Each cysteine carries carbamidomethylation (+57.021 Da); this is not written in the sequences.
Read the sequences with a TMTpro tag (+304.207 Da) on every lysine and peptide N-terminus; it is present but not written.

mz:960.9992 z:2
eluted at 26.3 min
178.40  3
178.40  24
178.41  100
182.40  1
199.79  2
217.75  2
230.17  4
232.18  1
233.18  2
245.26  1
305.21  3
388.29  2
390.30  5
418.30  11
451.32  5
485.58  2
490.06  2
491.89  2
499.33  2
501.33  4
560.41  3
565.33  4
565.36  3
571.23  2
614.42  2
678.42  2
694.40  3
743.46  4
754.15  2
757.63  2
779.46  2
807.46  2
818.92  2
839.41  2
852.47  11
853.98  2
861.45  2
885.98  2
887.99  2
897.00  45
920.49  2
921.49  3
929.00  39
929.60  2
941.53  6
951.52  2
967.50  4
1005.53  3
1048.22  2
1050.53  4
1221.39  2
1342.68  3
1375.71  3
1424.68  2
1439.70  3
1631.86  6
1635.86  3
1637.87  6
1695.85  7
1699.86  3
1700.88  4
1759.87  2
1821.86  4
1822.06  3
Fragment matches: 451.32 y1+, 565.36 y2+, 694.40 y3+, 852.47 y5+, 967.50 y6+, 418.30 b1+, 565.33 b2+, 678.42 b3+, 807.46 b4+, 1050.53 y7-CH4SO+, 1439.70 y10-CH4SO+, 501.33 b2-CH4SO+, 614.42 b3-CH4SO+, 743.46 b4-CH4SO+, 1005.53 b6-CH4SO+, 390.30 a1+, 779.46 a4+, 929.00 p-CH4SO++, 305.21 whole tag
Suggested sequence: LM(ox)IEM(ox)DGTENK
Match confidence: 0.90
Other contenders: nothing close
Modified residues: oxidation on M2 and oxidation on M5
Formula: C68[13C]14H139N15[15N]4O28S2
Calculated mass: 1919.9829 Da
Mass error: +0.5 ppm
Matched intensity: 29%
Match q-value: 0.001
Observed mass: 1919.984 Da
Order taken from the database: G7-T8

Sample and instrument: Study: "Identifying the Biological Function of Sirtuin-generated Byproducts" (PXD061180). The origin of the sample is Homo sapiens. Experimental condition: strain: HCT116; material: cell lysate; extract: soluble fraction after 48-58 °C heat gradient; multiplexed treatments: water control, O-acetyl-ADP-ribose, ADP-ribose, nicotinamide, NAD, AMP (1 mM each). Peptides were produced with trypsin as the protease. How were the spectra acquired? On Orbitrap Fusion Lumos, using HCD.